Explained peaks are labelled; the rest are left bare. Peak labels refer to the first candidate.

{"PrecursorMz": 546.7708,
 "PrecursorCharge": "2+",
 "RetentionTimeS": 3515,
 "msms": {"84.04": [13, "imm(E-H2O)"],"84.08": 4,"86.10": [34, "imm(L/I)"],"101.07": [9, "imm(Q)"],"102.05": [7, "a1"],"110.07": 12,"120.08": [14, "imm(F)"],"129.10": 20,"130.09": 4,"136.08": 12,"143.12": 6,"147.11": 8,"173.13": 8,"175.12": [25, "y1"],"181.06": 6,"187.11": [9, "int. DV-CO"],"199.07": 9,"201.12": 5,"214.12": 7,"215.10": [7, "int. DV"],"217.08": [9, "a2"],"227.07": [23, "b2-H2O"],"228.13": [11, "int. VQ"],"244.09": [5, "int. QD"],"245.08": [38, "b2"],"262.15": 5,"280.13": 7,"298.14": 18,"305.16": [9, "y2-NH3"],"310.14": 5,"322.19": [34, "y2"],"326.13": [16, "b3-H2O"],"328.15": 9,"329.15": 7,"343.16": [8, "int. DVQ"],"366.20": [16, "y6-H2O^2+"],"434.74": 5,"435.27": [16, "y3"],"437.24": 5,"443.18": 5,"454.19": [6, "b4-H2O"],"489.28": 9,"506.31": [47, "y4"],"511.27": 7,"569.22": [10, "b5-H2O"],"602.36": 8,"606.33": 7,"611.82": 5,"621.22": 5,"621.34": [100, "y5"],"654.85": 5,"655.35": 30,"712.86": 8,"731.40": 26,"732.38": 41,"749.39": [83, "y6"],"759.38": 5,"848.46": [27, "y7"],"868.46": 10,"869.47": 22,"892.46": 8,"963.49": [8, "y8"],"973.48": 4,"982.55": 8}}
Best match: EDVQDAIFR - 0.99
PTMs: none
Elemental formula: C47H73N13O17
Theoretical neutral mass: 1091.5247 Da
Mass error: +2.1 ppm
Matched intensity: 61%
Bonds covered: 8 of 8
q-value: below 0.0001
From protein: Aquarius, putative (TGME49_314410, S8G2P7)
Residues: 858-866
Species: Toxoplasma gondii
Order not shown by the fragments: none
Probable co-eluting peptide: GGVDPTEIHEIVQSR (3+), giving b3 = 214.12, y2 = 262.15, b4 = 329.15, y4 = 489.28, y5 = 602.36, y6 = 731.40, y7 = 868.46

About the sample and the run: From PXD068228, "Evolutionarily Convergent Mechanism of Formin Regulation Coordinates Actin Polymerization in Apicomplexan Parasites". Biological source: Toxoplasma gondii ME49. The sample: strain: ME49; extract: in-gel tryptic digest. Proteolytic enzyme: trypsin. Instrument of acquisition: Orbitrap Eclipse.